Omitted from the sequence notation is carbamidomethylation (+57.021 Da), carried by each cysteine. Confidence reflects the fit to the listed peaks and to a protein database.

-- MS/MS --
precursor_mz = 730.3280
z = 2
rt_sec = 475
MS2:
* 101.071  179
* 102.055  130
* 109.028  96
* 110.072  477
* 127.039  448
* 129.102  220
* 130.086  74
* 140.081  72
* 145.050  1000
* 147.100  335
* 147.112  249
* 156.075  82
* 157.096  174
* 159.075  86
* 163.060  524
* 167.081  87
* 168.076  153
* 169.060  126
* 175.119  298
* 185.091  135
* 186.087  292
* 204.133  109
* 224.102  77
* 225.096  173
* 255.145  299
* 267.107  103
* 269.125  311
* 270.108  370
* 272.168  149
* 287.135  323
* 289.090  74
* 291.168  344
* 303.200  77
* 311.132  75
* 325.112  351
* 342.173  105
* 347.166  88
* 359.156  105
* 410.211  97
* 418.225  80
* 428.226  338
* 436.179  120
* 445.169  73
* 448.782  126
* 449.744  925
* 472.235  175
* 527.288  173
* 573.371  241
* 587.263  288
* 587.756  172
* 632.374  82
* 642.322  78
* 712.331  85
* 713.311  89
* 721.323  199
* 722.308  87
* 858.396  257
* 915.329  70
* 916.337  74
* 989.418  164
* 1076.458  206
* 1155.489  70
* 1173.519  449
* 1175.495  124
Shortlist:
1. QGTPSMESDVHSGK [very high, 99%]
Mods: none
Monoisotopic mass: 1458.6409 Da
Precursor error: +0.4 ppm
Intensity explained: 49%
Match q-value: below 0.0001
Source protein: Dynein axonemal intermediate chain 4 (BOP5, Q5XPS1)
Position in protein: 766-779
Taxon: Chlamydomonas reinhardtii
Neutral mass: 1458.641 Da
Order not shown by the fragments: Q1-G2, E7-S8
Annotated peaks:
101.071  a1
102.055  imm(E)
110.072  imm(H)
129.102  y1-H2O
130.086  y1-NH3
147.112  y1
157.096  int. PS-CO
159.075  int. GT
167.081  int. PS-H2O
168.076  b2-H2O
169.060  b2-NH3
185.091  int. PS
186.087  b2
204.133  y2
225.096  int. HS
269.125  b3-H2O
270.108  b3-NH3
287.135  b3
291.168  y3
410.211  y4-H2O
428.226  y4
527.288  y5
587.263  y11++
642.322  y6
712.331  y7-NH3
721.323  precursor-H2O++
858.396  y8
916.337  b9-NH3
989.418  y9
1076.458  y10
1155.489  y11-H2O
1173.519  y11

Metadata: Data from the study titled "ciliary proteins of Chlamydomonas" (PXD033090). The specimen is from Chlamydomonas reinhardtii. Experimental condition: strain: 21gr (CC-1690, mt+); genotype: wild type; material: cilia. The protein sample was treated with trypsin for digestion. Acquisition details: instrument Q Exactive HF, fragmentation HCD.